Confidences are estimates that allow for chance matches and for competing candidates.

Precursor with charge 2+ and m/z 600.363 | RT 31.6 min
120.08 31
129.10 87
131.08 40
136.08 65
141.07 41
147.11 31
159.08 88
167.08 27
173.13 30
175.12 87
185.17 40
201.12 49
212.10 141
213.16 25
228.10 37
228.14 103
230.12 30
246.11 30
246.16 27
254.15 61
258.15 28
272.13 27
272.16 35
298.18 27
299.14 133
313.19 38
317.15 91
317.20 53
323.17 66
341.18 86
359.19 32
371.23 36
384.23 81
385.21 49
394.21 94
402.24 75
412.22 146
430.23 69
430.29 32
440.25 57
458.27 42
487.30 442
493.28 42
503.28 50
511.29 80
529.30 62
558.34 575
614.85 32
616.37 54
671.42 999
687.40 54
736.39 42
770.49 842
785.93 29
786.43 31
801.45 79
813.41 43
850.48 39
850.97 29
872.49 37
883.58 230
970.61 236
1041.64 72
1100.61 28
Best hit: ASASLVLAGLAAR
Assignment confidence: almost certain
Other candidates: n/a
Mods: none
Elemental formula: C52H94N16O16
Share of listed intensity explained: 77%
Cleavages seen: 10 of 12
Protein: UDP-N-acetylglucosamine 1-carboxyvinyltransferase (murA, Q726D3)
Position in protein: 371-383
Species: Nitratidesulfovibrio vulgaris
Residues whose order the peaks leave open: A1-S2, G9-L10
Ions assigned: 131.08 = a2+, 141.07 = b2-H2O+, 159.08 = b2+, 173.13 = int SL-CO, 175.12 = y1+, 185.17 = int LV-CO, 201.12 = int SL, 212.10 = b3-H2O+, 213.16 = int LV, 228.10 = int SAS-H2O, 230.12 = b3+, 246.11 = int SAS, 246.16 = y2+, 254.15 = int ASL-H2O, 272.16 = int ASL, 299.14 = b4-H2O+, 313.19 = int AGLA, 317.15 = b4+, 317.20 = y3+, 359.19 = int SASL, 371.23 = int ASLV, 402.24 = a5+, 412.22 = b5-H2O+, 430.23 = b5+, 487.30 = y5+, 511.29 = b6-H2O+, 529.30 = b6+, 558.34 = y6+, 671.42 = y7+, 770.49 = y8+, 883.58 = y9+, 970.61 = y10+, 1041.64 = y11+

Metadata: Species in the dataset: Nitratidesulfovibrio vulgaris str. Hildenborough and Methanococcus maripaludis S2. The sample: material: whole cells; medium: CCMA medium, anaerobic, 37 °C; time: stationary phase. The sample was digested using trypsin. The instrument in this experiment was Orbitrap Exploris 480; ions were fragmented by HCD.